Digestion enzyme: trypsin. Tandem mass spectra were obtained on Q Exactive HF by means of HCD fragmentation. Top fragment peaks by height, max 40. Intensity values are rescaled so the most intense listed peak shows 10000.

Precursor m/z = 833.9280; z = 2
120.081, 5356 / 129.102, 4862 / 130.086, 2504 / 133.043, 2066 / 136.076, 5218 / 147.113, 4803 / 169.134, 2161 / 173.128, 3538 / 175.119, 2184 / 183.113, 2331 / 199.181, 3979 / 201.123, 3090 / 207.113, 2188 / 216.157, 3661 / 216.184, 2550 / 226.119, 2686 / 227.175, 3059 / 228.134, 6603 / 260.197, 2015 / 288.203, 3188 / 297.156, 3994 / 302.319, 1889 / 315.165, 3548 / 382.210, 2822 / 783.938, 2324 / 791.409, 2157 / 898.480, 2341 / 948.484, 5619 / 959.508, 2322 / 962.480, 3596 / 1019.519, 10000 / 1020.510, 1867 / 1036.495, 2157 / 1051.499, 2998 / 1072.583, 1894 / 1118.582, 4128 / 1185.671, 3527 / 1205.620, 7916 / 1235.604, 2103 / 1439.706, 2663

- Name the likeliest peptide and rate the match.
  LNSFSVANDSMQLIK - firm, 99%

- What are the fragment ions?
  147.113  y1
260.197  y2
948.484  y8
1019.519  y9
1118.582  y10
1205.620  y11
1439.706  y13
228.134  b2
315.165  b3
129.102  y1-H2O
130.086  y1-NH3
297.156  b3-H2O
199.181  LI-CO internal
227.175  LI internal
120.081  Imm-F

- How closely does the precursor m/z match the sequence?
  +1.1 ppm, based on a calculated m/z of 833.9271.

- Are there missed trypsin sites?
  No missed sites.

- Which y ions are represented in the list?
  y1, y2, y8, y9, y10, y11 and y13.

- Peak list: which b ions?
  b2 and b3.